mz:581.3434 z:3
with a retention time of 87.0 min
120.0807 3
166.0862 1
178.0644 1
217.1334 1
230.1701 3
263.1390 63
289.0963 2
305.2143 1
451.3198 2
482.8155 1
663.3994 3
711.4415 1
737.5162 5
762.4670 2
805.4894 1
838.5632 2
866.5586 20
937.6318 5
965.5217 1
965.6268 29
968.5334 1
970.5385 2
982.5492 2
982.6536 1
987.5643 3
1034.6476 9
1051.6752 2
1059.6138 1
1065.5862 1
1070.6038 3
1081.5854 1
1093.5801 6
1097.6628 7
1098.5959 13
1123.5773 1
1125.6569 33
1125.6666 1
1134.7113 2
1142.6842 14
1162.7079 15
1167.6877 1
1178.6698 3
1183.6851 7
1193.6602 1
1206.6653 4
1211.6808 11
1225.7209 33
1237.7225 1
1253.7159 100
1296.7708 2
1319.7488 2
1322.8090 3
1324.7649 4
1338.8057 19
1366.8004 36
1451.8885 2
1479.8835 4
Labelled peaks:
166.0862: y1 +F
263.1390: y2 +P
737.5162: b1 +[TMTpro]-K[TMTpro]
866.5586: b2 +E
965.6268: b3 +V
1125.6569: b4 +C[Carbamidomethyl]
1253.7159: b5 +Q
1366.8004: b6 +L
1479.8835: b7 +L
838.5632: a2
937.6318: a3
1097.6628: a4
1225.7209: a5
1338.8057: a6
1451.8885: a7
289.0963: int C[Carbamidomethyl]Q
120.0807: immonium F
305.2143: cleaved tag
Sequence: [TMTpro]-K[TMTpro]EVC[Carbamidomethyl]QLLPF - 99%
Modifications: a TMTpro tag on the N-terminus, a TMTpro tag on K1 and carbamidomethylation on C4 | Calculated mass: 1741.0094 Da | Mass error: -0.6 ppm | Matched intensity: 74% | Bond coverage: 8 of 8 | From protein: Neurochondrin (Ncdn, O35095) | Protein positions: 412-420 | Measured neutral mass: 1741.008 Da | Peptide ends: one end was not made by the enzyme | Stretches of unproven order: none

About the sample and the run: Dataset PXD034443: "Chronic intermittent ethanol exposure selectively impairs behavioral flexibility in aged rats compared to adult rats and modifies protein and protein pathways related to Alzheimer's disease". Origin (species): Rattus norvegicus. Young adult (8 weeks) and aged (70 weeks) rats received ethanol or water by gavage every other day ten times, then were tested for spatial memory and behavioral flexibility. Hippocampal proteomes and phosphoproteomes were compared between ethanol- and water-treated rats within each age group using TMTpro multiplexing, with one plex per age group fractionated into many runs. Sample conditions: material: hippocampus; time: young adult (8 weeks old at start); tmt mix: ethanol gavage and water gavage rats; fraction: 13. The peptides come from proteins digested with trypsin. Acquired on Q Exactive HF.